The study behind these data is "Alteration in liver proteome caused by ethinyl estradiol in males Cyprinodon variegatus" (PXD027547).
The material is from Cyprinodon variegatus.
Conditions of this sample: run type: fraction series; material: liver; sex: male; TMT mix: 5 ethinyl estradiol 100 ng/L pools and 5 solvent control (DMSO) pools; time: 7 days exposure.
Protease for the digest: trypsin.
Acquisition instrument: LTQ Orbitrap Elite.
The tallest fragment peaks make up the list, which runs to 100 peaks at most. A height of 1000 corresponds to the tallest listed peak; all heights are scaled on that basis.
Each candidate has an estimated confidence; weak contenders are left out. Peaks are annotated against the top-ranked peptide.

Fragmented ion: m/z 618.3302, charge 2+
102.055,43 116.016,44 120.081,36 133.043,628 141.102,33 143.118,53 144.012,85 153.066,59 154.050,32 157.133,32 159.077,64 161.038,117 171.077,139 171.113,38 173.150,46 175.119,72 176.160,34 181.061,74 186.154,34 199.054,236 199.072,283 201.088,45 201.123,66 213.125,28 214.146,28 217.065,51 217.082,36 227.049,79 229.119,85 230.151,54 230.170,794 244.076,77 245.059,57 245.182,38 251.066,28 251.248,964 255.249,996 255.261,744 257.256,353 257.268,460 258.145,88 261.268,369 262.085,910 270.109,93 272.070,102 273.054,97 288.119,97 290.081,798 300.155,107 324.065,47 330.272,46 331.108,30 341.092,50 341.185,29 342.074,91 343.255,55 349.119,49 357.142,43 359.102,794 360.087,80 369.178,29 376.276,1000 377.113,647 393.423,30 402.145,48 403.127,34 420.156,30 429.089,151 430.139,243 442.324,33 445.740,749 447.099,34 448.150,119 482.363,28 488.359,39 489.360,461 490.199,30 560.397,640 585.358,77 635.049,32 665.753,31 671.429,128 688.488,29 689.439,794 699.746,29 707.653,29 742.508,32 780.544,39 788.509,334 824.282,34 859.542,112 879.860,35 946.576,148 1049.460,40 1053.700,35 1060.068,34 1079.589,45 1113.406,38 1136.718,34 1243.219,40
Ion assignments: 376.276: y1 +K(tmt); 489.360: y2 +L; 560.397: y3 +A; 689.439: y4 +E; 788.509: y5 +V; 859.542: y6 +A; 946.576: y7 +S; 290.081: b2 +C(cam)E; 377.113: b3 +S; 448.150: b4 +A; 671.429: y4-18; 272.070: b2-18; 359.102: b3-18; 430.139: b4-18; 133.043: a1; 262.085: a2; 349.119: a3; 420.156: a4; 143.118: int AV-28; 159.077: int SA; 171.113: int AV; 199.072: int ES-18; 201.088: int EA; 201.123: int VE-28; 217.082: int ES; 229.119: int VE; 258.145: int SAV; 270.109: int ESA-18; 288.119: int ESA; 300.155: int AVE; 102.055: immonium E; 230.170: whole tag
Sequences that fit:
1. C(cam)ESAVEALK(tmt) (confidence 0.99)
Modifications: carbamidomethylation on C1 and a TMT 6/10/11-plex tag on K9
Error: +2.3 ppm
Taxon: Cyprinodon variegatus
Precursor neutral mass: 1234.646 Da